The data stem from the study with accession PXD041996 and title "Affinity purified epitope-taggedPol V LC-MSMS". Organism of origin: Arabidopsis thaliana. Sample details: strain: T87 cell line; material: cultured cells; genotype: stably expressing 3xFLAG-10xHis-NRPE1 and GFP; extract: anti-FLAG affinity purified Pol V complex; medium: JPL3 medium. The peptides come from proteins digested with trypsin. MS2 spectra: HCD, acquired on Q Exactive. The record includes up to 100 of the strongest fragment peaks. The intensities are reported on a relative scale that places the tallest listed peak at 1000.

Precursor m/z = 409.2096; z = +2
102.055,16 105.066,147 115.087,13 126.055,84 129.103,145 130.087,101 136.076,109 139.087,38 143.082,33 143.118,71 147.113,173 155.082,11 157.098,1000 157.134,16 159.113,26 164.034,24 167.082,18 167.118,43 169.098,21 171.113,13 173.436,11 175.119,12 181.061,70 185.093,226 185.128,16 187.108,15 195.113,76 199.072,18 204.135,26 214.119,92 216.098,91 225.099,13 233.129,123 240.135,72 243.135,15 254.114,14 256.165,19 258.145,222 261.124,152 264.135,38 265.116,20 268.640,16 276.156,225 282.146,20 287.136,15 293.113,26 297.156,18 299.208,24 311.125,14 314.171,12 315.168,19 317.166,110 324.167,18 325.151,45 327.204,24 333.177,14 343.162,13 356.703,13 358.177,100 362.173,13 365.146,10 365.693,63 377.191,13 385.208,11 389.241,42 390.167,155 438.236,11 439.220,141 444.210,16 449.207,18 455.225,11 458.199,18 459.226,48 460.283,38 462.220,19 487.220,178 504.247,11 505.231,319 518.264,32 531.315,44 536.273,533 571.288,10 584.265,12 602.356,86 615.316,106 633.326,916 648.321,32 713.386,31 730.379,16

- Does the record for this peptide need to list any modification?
  No.

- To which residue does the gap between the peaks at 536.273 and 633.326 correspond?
  Gap of 97.053 observed, consistent with residue mass 97.053 for proline (P).

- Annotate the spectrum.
  102.06  Imm-E
129.10  y1-H2O
130.09  y1-NH3
136.08  Imm-Y
147.11  y1
157.10  a2
167.08  b2-H2O
167.12  internal PP-CO
185.09  b2
195.11  internal PP
233.13  internal PY-CO
258.15  y2-H2O
261.12  internal PY
264.14  b3-H2O
268.64  y4^2+
276.16  y2
282.15  b3
293.11  internal YE
317.17  y5^2+
358.18  internal PPY
365.69  y6^2+
390.17  internal PYE
439.22  y3
487.22  internal PPYE
518.26  y4-H2O
536.27  y4
615.32  y5-H2O
633.33  y5
730.38  y6

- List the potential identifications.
  SPPPYEK
Conf.: 0.99

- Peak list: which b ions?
  b2 and b3.

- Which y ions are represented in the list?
  y1, y2, y3, y4, y5 and y6.

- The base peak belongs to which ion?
  At m/z 157.098 the ion is a2, which denotes the first 2 residues (SP), charge 1+, minus CO.

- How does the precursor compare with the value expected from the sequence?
  The calculated m/z is 409.2082, so the error is +3.5 ppm.